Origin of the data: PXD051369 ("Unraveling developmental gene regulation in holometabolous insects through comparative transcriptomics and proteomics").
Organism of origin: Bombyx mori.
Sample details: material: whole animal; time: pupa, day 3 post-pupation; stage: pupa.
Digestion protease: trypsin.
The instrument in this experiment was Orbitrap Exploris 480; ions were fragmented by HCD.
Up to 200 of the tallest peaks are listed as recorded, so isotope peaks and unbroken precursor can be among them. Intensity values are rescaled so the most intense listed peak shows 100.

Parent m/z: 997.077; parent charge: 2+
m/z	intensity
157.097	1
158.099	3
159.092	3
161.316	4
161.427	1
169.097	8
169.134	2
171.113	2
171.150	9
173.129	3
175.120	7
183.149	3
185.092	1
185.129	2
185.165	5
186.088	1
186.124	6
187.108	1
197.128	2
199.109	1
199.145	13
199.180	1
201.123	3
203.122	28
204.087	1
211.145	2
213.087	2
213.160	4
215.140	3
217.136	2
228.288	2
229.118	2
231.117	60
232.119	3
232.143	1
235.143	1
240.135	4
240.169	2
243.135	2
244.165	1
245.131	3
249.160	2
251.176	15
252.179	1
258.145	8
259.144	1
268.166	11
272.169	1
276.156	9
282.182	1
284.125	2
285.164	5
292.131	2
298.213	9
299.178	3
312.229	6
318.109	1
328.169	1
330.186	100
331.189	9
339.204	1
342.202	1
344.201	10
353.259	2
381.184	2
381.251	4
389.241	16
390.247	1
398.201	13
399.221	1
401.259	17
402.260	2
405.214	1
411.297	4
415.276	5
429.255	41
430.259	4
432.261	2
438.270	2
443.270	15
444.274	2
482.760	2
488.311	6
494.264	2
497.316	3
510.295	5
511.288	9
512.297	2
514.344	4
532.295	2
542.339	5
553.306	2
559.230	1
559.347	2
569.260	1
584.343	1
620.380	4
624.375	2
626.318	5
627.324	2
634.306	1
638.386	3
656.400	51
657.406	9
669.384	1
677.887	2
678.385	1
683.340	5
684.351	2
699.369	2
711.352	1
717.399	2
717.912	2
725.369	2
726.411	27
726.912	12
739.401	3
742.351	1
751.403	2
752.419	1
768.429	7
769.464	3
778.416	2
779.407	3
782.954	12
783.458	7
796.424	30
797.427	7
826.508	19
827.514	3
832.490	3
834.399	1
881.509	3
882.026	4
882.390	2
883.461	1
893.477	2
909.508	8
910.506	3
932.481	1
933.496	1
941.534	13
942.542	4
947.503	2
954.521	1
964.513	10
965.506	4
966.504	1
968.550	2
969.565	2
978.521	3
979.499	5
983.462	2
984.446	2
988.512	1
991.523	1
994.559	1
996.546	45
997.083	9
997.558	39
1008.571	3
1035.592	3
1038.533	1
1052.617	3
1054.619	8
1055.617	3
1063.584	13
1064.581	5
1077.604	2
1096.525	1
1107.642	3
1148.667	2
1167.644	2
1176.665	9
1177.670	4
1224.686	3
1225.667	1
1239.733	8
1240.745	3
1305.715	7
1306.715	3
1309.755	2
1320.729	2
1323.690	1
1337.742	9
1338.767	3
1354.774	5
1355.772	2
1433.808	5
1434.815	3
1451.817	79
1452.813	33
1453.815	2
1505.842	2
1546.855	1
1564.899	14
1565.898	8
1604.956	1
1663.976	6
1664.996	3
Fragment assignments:
276.156  y2 +EK
389.241  y3 +L
488.311  y4 +V
559.347  y5 +A
656.400  y6 +P
826.508  y8 +GL
941.534  y9 +D
1054.619  y10 +I
1239.733  y11 +K(cam)
620.380  y11(2+)
1354.774  y12 +D
677.887  y12(2+)
1451.817  y13 +P
726.411  y13(2+)
1564.899  y14 +L
782.954  y14(2+)
1663.976  y15 +V
832.490  y15(2+)
882.026  y16(2+) +V
231.117  b2 +MV
330.186  b3 +V
429.255  b4 +V
542.339  b5 +L
1052.617  b9
1167.644  b10 +D
1224.686  b11 +G
1337.742  b12 +L
669.384  b12(2+)
717.912  b13(2+) +P
1505.842  b14 +A
258.145  y2-H2O
638.386  y6-H2O
1433.808  y13-H2O
717.399  y13-H2O(2+)
1035.592  b9-NH3
1320.729  b12-NH3
203.122  a2
401.259  a4
514.344  a5
1309.755  a12
997.083  precursor(2+)
169.097  PA internal
171.113  GL internal
171.150  VV-CO internal
183.149  LP-CO internal
185.092  PD-CO internal
185.165  VL-CO internal
199.145  VV internal
201.123  ID-CO internal
211.145  LP internal
213.087  PD internal
213.160  VL internal
215.140  LE-CO internal
229.118  ID internal
243.135  LE internal
268.166  GLP internal
282.182  LPA internal
298.213  VVV internal
312.229  VVL internal
339.204  GLPA internal
342.202  VLE internal
381.251  LPAV internal
411.297  VVVL internal
510.295  PAVLE internal
511.288  LPDK(cam) internal
626.318  PDK(cam)ID internal
683.340  PDK(cam)IDG internal
232.119  b2 isotope
331.189  b3 isotope
390.247  y3 isotope
402.260  a4 isotope
430.259  b4 isotope
627.324  PDK(cam)ID internal isotope
657.406  y6 isotope
678.385  y12(2+) isotope
726.912  y13(2+) isotope
783.458  y14(2+) isotope
827.514  y8 isotope
942.542  y9 isotope
1055.617  y10 isotope
1240.745  y11 isotope
1355.772  y12 isotope
1434.815  y13-H2O isotope
1452.813  y13 isotope
1453.815  y13 2nd isotope
1565.898  y14 isotope
Candidates:
  MVVVLPDK(cam)IDGLPAVLEK 90%
Elemental formula: C91H157N21O26S
Theoretical neutral mass: 1992.1329 Da
Bond coverage: 15 of 17
Neutral mass: 1992.139 Da